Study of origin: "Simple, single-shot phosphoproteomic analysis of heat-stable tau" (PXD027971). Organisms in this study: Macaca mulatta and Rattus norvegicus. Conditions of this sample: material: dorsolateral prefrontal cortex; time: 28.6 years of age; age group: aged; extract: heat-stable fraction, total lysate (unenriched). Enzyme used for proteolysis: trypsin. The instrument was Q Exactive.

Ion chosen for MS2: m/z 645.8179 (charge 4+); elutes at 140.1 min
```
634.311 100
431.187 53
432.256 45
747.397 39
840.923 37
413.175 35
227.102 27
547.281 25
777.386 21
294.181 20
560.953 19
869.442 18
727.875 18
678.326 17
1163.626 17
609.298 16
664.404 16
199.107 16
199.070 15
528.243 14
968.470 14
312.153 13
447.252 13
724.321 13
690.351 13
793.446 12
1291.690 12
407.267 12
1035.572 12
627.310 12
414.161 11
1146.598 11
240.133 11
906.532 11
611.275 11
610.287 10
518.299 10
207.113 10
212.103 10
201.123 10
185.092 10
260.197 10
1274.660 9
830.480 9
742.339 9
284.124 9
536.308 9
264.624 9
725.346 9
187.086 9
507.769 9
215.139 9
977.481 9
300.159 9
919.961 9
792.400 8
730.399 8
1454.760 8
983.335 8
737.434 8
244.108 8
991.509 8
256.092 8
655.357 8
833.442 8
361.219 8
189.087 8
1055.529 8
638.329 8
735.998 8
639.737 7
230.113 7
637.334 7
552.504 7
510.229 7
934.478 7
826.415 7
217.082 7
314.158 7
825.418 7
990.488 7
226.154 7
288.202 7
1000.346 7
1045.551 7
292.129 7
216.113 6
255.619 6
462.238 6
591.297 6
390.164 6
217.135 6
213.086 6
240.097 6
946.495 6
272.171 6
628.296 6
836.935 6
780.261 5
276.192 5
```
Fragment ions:
294.181 y2
407.267 y3
536.308 y4
664.404 y5
793.446 y6
906.532 y7
1035.572 y8
518.299 y8²⁺
1163.626 y9
1291.690 y10
1454.760 y11
727.875 y11²⁺
792.400 y12²⁺
840.923 y13²⁺
560.953 y13³⁺
869.442 y14²⁺
919.961 y15²⁺
977.481 y16²⁺
230.113 b2
431.187 b5
528.243 b6
627.310 b7
742.339 b8
1146.598 y9-NH3
1274.660 y10-NH3
637.334 y10-H2O²⁺
968.470 y16-H2O²⁺
212.103 b2-H2O
213.086 b2-NH3
413.175 b5-H2O
414.161 b5-NH3
510.229 b6-H2O
609.298 b7-H2O
610.287 b7-NH3
724.321 b8-H2O
189.087 internal-TS
199.070 internal-DT-H2O
199.107 internal-PE-CO
217.082 internal-DT
227.102 internal-PE
284.124 internal-GPE
292.129 internal-YQ
390.164 internal-PEY
Peptide candidates:
1. QTSGGPVDTGPEYQQELEKELFK [almost certain]
Molecular formula: C113H174N28O41; Calculated monoisotopic mass: 2579.2391 Da; Error: +1.3 ppm; Precursor neutral mass: 2579.242 Da; Order not fixed by the main ion series: Q1-T2, S3-G5, F22-K23